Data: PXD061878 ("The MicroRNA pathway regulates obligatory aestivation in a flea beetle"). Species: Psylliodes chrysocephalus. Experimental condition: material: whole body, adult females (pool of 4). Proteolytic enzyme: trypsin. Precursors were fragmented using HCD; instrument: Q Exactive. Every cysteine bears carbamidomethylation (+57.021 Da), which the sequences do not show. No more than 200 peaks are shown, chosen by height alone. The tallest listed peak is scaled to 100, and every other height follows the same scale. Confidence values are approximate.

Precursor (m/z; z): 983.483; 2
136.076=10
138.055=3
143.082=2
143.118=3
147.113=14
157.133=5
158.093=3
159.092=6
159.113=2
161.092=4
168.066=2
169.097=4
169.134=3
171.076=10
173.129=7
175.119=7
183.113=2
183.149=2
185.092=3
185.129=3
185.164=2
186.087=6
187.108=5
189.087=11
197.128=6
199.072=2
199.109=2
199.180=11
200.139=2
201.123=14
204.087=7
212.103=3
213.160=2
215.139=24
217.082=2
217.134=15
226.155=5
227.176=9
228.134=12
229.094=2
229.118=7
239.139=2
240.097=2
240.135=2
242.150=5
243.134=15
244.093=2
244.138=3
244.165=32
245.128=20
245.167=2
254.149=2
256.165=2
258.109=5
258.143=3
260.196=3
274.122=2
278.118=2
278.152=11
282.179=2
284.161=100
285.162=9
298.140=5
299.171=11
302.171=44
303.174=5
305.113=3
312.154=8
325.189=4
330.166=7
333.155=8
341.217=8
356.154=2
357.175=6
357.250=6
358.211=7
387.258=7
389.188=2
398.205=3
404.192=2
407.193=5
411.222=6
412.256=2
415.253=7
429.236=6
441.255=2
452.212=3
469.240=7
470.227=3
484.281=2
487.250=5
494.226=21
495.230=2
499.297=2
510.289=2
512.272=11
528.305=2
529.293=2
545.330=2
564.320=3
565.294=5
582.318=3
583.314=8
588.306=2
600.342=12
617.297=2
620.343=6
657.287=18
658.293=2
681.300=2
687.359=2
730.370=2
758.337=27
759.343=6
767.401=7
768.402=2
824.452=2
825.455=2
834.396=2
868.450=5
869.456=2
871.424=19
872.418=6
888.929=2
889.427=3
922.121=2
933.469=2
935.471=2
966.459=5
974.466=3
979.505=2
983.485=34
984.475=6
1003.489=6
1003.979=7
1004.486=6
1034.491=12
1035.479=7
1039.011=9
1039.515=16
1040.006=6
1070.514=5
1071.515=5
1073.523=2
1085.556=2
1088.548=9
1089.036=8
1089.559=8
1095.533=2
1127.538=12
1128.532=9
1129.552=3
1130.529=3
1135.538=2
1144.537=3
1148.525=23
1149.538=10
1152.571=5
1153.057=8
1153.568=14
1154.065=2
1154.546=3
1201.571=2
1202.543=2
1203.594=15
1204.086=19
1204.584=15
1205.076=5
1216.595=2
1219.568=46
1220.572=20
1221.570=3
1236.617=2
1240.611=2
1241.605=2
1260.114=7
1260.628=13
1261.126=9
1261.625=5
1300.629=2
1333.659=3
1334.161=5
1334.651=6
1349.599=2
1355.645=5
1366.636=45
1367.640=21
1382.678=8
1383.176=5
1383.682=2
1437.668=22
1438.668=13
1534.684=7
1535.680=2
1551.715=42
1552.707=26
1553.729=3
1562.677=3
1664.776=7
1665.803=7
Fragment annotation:
136.076,imm Y
147.113,y1
158.093,int(NA-28)
161.092,a2
171.076,b2-18
186.087,int(NA)
189.087,b2
197.128,int(TL-18)
199.072,int(SE-18)
199.180,int(LI-28)
200.139,int(IN-28)
215.139,int(TL)
217.082,int(SE)
227.176,int(LI)
228.134,int(IN)
278.152,y2
284.161,b3-18
285.162,b3-18 M+1
299.171,int(INA)
302.171,b3
303.174,b3 M+1
333.155,int(NAF)
341.217,int(LIN)
387.258,a4
389.188,y3-18
404.192,int(NAFA)
407.193,y3
412.256,int(LINA)
415.253,b4
494.226,y4
495.230,y4 M+1
512.272,b5-17
529.293,b5
582.318,b6-18
583.314,b6-17
600.342,b6
657.287,y5
658.293,y5 M+1
730.370,b7-17
758.337,y6
759.343,y6 M+1
871.424,y7
974.466,parent-18(2+)
983.485,parent(2+)
1034.491,y8
1095.533,b10
1130.529,y9-18
1148.525,y9
1149.538,y9 M+1
1201.571,y10-18
1202.543,y10-17
1219.568,y10
1220.572,y10 M+1
1221.570,y10 M+2
1349.599,y11-17
1366.636,y11
1367.640,y11 M+1
1437.668,y12
1438.668,y12 M+1
1534.684,y13-17
1535.680,y13-17 M+1
1551.715,y13
1552.707,y13 M+1
1664.776,y14
Ranked matches:
- STLINAFANYLTYSEMK, 99%
Mods: none
Calculated monoisotopic mass: 1964.9554 Da
Backbone bonds with an ion: 15 of 16
Protein match: DUF8206 domain-containing protein (PSYICH_LOCUS11019, A0A9P0CYN2)
Protein positions: 44-60
Species: Psylliodes chrysocephalus
Measured neutral mass: 1964.951 Da
Residues whose order the peaks leave open: S1-T2